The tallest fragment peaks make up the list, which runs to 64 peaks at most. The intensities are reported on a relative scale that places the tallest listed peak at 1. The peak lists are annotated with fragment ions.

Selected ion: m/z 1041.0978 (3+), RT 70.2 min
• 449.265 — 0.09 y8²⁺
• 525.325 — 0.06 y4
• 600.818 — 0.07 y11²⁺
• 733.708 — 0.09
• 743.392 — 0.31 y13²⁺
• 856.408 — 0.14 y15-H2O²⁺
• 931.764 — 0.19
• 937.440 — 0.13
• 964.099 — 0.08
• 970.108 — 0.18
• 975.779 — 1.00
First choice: DQDS(ph)S(ph)DDERALEDWVSSETSALPRPR
Confidence: tentative

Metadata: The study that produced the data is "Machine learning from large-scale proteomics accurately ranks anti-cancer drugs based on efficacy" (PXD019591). Sampled organism(s): Homo sapiens. The sample: material: cancer cell line. Cleaved with trypsin. Instrument used: Q Exactive Plus.